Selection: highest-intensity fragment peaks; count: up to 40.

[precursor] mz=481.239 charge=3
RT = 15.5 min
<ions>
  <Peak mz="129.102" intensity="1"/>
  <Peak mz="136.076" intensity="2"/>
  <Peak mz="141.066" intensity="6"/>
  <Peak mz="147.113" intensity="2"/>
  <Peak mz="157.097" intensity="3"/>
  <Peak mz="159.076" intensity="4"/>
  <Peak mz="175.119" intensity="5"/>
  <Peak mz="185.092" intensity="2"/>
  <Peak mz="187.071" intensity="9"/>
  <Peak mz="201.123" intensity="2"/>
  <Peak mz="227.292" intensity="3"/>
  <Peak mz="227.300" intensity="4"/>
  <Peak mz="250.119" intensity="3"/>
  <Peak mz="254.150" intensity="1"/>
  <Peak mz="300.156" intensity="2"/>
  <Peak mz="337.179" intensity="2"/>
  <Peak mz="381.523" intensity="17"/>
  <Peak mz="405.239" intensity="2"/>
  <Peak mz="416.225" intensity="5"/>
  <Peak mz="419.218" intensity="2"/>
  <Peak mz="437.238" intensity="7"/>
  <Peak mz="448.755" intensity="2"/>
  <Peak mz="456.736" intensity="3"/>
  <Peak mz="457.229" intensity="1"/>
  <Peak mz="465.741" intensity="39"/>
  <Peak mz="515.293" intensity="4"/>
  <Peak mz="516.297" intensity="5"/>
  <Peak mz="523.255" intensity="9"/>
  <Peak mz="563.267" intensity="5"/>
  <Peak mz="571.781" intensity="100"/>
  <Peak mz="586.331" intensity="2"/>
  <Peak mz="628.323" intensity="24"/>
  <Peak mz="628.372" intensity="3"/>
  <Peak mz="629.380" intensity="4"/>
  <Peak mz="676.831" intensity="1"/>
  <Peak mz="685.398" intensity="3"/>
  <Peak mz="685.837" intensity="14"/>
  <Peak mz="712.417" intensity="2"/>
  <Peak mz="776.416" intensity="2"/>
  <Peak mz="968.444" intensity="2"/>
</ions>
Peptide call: ADLPDQREVNER - confident, 99%
Mods: none
Elemental formula: C58H96N20O23
Monoisotopic mass: 1440.6957 Da
Matched intensity: 76%
Protein: Ras-related protein Rab-27B (RAB27B, O00194)
Observed mass: 1440.695 Da
Ions assigned: 175.119 [y1] | 465.741 [y7++] | 523.255 [y8++] | 571.781 [y9++] | 381.523 [y9+++] | 628.323 [y10++] | 419.218 [y10+++] | 685.837 [y11++] | 187.071 [b2] | 300.156 [b3] | 456.736 [y7-H2O++] | 457.229 [y7-NH3++] | 563.267 [y9-NH3++] | 676.831 [y11-H2O++] | 159.076 [a2]

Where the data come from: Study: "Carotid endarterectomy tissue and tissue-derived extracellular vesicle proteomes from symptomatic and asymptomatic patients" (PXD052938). Derived from Homo sapiens. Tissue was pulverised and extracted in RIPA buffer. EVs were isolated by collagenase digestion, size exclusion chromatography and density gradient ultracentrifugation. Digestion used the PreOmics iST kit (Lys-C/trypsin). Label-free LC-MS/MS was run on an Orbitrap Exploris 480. The proteins underwent trypsin digestion. MS/MS on Orbitrap Exploris 480, fragmentation by HCD.